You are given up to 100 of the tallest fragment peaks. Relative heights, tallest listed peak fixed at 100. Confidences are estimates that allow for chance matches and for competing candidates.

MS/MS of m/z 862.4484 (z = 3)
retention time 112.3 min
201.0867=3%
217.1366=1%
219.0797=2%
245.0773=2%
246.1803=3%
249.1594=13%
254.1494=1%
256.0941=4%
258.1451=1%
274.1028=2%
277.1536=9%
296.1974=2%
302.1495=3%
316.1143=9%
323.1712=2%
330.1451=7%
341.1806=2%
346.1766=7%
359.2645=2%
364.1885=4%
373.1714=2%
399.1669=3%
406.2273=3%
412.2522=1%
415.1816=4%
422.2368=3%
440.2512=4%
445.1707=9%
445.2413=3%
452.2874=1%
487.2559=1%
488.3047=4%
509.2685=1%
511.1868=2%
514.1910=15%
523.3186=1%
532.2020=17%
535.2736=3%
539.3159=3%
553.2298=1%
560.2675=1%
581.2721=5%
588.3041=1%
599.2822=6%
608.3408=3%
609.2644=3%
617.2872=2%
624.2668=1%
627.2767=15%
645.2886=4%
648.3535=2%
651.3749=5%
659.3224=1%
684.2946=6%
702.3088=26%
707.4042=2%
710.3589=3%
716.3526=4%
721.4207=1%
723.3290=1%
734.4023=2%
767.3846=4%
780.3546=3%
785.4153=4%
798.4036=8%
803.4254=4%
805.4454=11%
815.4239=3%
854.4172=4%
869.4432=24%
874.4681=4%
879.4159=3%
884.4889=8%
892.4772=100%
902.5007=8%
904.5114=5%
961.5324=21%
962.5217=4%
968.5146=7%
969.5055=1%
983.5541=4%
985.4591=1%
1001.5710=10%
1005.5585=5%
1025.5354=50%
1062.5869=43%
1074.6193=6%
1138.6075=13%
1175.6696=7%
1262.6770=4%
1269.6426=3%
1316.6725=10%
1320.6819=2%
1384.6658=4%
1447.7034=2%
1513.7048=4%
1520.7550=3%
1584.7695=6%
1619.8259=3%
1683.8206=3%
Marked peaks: 246.1803 y2, 359.2645 y3, 488.3047 y4, 651.3749 y5, 798.4036 y6, 869.4432 y7, 968.5146 y8, 1025.5354 y9, 1138.6075 y10, 1269.6426 y11, 1384.6658 y12, 1513.7048 y13, 1584.7695 y14, 1683.8206 y15, 277.1536 b2, 364.1885 b3, 803.4254 b8, 902.5007 b9, 1001.5710 b10, 1316.6725 b13, 1447.7034 b14, 734.4023 y6-CH4SO, 805.4454 y7-CH4SO, 904.5114 y8-CH4SO, 961.5324 y9-CH4SO, 1074.6193 y10-CH4SO, 1320.6819 y12-CH4SO, 1520.7550 y14-CH4SO, 1619.8259 y15-CH4SO, 346.1766 b3-H2O, 445.2413 b4-H2O, 785.4153 b8-H2O, 884.4889 b9-H2O, 983.5541 b10-H2O, 249.1594 a2, 254.1494 GPV internal, 296.1974 PVV internal, 302.1495 MIG internal, 316.1143 AED internal, 341.1806 VSGP internal, 415.1816 VAED internal, 511.1868 AM[+15.9949]YE internal, 553.2298 M[+15.9949]YEL internal
Possible peptides:
- IYSVSGPVVVAEDMIGVAM[+15.9949]YELVK, very high
Modifications: oxidation on M19
Chemical formula: C117H189N25O36S2
Calculated mass: 2584.3168 Da
Precursor mass error: +2.5 ppm
Explained intensity: 45%
Bonds covered: 17 of 23
Precursor neutral mass: 2584.323 Da

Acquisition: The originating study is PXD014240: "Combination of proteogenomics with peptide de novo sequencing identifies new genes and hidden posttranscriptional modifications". The biological material was derived from Sordaria macrospora. Digest: trypsin.